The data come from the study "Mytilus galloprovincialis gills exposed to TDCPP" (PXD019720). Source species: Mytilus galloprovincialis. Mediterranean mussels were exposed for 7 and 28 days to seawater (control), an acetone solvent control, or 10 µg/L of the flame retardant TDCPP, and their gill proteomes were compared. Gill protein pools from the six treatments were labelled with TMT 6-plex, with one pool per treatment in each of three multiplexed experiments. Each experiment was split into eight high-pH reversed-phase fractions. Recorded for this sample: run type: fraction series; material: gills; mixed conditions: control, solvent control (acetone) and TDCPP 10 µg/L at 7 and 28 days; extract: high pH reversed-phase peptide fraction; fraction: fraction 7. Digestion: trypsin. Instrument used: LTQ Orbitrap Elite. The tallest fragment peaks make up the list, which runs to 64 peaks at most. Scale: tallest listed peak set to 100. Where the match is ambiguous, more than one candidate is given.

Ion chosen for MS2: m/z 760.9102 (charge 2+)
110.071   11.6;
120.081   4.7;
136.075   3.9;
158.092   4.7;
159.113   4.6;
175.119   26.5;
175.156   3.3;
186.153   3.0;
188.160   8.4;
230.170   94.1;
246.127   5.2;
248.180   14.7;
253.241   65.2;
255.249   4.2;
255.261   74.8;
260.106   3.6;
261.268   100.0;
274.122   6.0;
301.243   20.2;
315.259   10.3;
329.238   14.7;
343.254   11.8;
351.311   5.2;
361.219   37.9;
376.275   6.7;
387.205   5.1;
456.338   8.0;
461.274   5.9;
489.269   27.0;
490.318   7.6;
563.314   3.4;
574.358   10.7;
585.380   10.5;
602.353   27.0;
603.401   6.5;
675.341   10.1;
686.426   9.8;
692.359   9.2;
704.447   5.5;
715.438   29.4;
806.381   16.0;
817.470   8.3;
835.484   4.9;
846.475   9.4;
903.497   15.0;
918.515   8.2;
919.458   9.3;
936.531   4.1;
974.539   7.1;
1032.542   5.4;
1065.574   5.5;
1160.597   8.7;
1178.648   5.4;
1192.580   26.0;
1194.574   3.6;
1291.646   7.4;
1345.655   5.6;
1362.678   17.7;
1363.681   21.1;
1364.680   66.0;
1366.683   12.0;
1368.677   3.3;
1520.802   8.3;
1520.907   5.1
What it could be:
#1 (+229.16)-VC(+57.02)LIMGAADSVR | 0.99
Modified residues: a TMT 6/10/11-plex tag on the N-terminus and carbamidomethylation on C2 | Elemental formula: C61[13C]4H114N17[15N]O19S2 | Bonds covered: 9 of 11 | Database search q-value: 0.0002 | Protein's organism: Mytilus galloprovincialis
Ion assignments:
158.092  y1-NH3
175.119  y1
230.170  intact tag
260.106  internal MGA
301.243  a1
329.238  b1
361.219  y3
387.205  internal C(+57.02)LI
461.274  a2
489.269  b2
574.358  a3
602.353  b3
675.341  y7
715.438  b4
806.381  y8
846.475  b5
903.497  b6
919.458  y9
974.539  b7
1032.542  y10
1160.597  b9
1192.580  y11
1520.802  p
Probable second peptide in the scan: (+229.16)-LLETMTINK(+229.16), charge 2, m/z 760.96; its peaks: y1 376.275, b2 456.338, y2 490.318, b3 585.380, y3 603.401, b4 686.426, y4 704.447, b5 817.470, y5 835.484, b6 918.515, y7 1065.574